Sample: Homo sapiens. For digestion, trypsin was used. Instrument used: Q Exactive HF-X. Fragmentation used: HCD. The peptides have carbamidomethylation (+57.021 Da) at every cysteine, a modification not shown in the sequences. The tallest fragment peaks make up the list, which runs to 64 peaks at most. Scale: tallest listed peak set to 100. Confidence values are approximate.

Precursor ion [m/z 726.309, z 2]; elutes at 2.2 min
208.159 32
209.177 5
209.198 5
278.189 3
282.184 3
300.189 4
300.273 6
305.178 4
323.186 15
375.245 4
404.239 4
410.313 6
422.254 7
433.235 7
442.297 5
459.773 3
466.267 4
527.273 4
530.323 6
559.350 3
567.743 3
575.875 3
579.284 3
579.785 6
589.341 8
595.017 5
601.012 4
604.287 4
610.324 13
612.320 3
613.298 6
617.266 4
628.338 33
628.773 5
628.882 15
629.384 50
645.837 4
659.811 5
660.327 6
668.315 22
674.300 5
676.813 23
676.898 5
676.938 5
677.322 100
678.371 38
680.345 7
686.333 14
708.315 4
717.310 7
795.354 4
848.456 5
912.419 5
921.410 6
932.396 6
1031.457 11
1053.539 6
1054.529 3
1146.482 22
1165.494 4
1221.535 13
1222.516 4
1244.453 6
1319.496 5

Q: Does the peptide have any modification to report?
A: Yes; a SILAC label on K1, phosphorylation on S7 and a SILAC label on K14.

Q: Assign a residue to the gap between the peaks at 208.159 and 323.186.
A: Observed difference: 115.027. Matching residue: aspartate (D). Residue mass: 115.027.

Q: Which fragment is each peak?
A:
| m/z | ion |
|---|---|
| 208.159 | y2 +GK[Label:2H(4)] |
| 323.186 | y3 +D |
| 422.254 | y4 +V |
| 680.345 | y6 +EE |
| 1319.496 | y13 |
| 433.235 | b5 |
| 1244.453 | b12 |
| 305.178 | y3-H2O |
| 404.239 | y4-H2O |
| 921.410 | y9-H3PO4 |
| 674.300 | b8-H3PO4 |
| 932.396 | b10-H3PO4 |
| 1031.457 | b11-H3PO4 |
| 1146.482 | b12-H3PO4 |
| 677.322 | prec-H3PO4^2+ |
| 717.310 | prec-H2O^2+ |

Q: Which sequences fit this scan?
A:
1. K[Label:2H(4)]GAGDGS[Phospho]DEEVDGK[Label:2H(4)]: 99%

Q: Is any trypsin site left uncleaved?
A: Missed sites: 0.

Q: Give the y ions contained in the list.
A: y2, y3, y4, y6 and y13.

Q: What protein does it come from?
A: Myosin-9 (MYH9, P35579), residues 1937 to 1950.